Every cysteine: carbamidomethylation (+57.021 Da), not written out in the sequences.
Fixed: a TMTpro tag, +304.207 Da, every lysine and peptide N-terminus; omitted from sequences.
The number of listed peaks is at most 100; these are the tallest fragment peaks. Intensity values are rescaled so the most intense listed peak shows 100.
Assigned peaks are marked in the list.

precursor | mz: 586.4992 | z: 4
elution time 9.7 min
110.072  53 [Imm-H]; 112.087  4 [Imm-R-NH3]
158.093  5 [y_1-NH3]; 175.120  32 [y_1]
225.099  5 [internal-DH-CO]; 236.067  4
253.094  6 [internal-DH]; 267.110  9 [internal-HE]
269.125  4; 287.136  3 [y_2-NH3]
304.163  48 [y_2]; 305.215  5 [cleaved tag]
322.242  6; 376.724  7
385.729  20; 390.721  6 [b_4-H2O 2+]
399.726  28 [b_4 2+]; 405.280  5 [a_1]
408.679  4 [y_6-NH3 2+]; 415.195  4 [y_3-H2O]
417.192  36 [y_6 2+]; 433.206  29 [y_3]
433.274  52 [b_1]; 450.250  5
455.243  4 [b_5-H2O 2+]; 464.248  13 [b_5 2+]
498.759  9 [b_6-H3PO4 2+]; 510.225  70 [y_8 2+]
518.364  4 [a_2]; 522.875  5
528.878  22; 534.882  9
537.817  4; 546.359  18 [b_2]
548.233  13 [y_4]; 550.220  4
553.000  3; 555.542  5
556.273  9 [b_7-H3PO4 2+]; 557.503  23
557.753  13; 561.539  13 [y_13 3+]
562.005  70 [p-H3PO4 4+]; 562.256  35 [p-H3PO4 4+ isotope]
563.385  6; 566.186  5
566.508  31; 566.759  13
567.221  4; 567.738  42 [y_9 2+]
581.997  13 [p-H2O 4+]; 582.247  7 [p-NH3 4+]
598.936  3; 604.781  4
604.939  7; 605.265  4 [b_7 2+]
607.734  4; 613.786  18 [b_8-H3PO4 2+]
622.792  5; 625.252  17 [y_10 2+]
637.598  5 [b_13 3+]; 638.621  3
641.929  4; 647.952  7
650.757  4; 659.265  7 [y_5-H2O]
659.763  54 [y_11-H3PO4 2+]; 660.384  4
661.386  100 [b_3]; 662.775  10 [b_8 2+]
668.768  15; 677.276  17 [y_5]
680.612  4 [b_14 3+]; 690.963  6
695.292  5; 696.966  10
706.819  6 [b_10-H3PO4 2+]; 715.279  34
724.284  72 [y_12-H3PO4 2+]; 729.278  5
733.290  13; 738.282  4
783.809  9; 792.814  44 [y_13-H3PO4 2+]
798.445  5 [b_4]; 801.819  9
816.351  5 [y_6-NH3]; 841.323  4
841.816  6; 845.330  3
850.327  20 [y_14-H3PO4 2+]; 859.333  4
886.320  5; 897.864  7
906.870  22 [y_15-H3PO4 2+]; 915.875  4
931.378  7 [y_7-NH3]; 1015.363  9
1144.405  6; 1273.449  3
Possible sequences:
1. QLDHES(ph)DDADREDEER, probability 0.99
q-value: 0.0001
Protein's organism: Mus musculus
Precursor neutral mass: 2341.968 Da
Order taken from the database: A9-D10

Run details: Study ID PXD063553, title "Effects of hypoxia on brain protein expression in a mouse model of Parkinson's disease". The sample originates from Mus musculus. The protease used was trypsin. The method of fragmentation was HCD.